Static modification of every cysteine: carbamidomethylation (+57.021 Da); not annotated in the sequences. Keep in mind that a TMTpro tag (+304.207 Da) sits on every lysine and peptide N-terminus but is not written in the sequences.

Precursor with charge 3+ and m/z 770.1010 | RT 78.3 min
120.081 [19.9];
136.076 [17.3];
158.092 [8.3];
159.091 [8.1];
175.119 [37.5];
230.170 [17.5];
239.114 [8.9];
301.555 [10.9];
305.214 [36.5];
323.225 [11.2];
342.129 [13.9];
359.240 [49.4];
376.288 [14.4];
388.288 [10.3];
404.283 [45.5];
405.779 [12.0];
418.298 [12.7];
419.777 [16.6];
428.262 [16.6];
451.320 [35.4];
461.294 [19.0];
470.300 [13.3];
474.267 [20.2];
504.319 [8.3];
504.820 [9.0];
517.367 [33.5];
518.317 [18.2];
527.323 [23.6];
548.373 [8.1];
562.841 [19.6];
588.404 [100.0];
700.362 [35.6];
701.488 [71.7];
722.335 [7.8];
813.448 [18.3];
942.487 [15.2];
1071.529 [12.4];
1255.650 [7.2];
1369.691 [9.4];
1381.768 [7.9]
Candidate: VLALHTNALEELPEDALR
Certainty: 99%
Could also be: none
Modifications: only the fixed ones
Explained intensity: 75%
Bonds covered: 15 of 17
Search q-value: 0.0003
From protein: Platelet glycoprotein V (Gp5, A6JRV1)
Location: 343-360
Neutral mass: 2307.281 Da
Order not fixed by the main ion series: P13-E14, A16-L17
Fragment annotation:
175.119,y1
359.240,y3
474.267,y4
700.362,y6
813.448,y7
942.487,y8
1071.529,y9
1255.650,y11
1369.691,y12
404.283,b1
517.367,b2
588.404,b3
701.488,b4
419.777,b5++
470.300,b6++
527.323,b7++
562.841,b8++
158.092,y1-NH3
461.294,b6-H2O++
518.317,b7-H2O++
376.288,a1
239.114,internal-HT
342.129,internal-PED
305.214,whole tag

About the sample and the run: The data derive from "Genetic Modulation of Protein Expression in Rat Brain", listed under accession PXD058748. The sample was obtained from Rattus norvegicus. Experimental condition: material: whole brain. Protein cleavage by trypsin. MS instrument: Orbitrap Fusion | fragmentation: HCD.